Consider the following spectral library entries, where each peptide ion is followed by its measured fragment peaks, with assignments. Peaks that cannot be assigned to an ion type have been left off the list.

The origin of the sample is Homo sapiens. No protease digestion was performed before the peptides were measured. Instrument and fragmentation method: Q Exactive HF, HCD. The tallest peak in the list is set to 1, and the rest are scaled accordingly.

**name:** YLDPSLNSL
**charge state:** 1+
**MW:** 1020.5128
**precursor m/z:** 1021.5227
Product m/z	RA	annotation
630.346	1.00	y_6
412.219	0.45	PSLN internal
280.166	0.42	PSL-H2O internal
392.182	0.34	b_3
282.109	0.30	DPS-H2O internal
298.177	0.30	PSL internal
136.076	0.29	imm. Y
613.320	0.28	y_6-NH3
689.350	0.25	b_6
300.119	0.21	DPS internal
499.251	0.21	PSLNS internal
576.270	0.21	b_5
185.093	0.21	PS internal
413.203	0.19	LDPS internal
671.339	0.18	b_6-H2O
167.082	0.18	PS-H2O internal
277.155	0.16	b_2
315.167	0.15	y_3-H2O
612.336	0.14	y_6-H2O
558.257	0.14	b_5-H2O
745.373	0.12	y_7
803.394	0.12	b_7
333.178	0.12	y_3
249.160	0.11	a_2
786.368	0.11	b_7-NH3
228.135	0.11	LN internal
202.083	0.10	NS internal
86.097	0.09	imm. L/I
201.124	0.09	y_2-H2O
661.357	0.09	a_6
213.088	0.09	DP internal
428.253	0.08	y_4-H2O
728.350	0.08	y_7-NH3
446.260	0.05	y_4
515.282	0.05	y_5-H2O
516.269	0.05	y_5-NH3
402.199	0.04	SLNS internal
873.395	0.04	b_8-NH3
727.362	0.04	y_7-H2O
$$$$
Probability correct: 99%

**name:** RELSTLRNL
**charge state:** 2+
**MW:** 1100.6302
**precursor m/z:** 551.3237
Product m/z	RA	annotation
542.810	1.00	parent-NH3^2
86.097	0.65	imm. L/I
486.268	0.63	b_4
102.056	0.49	imm. E
229.119	0.42	y_2-NH3
428.755	0.36	b_7^2
84.045	0.28	imm. E-H2O
132.102	0.23	y_1
485.776	0.23	b_8^2
542.317	0.17	parent-H2O^2
945.536	0.16	y_8
816.496	0.15	y_7
839.476	0.14	b_7-NH3
700.398	0.13	b_6
87.056	0.12	imm. N
587.314	0.11	b_5
246.145	0.09	y_2
703.411	0.08	y_6
$$$$
Probability correct: 99%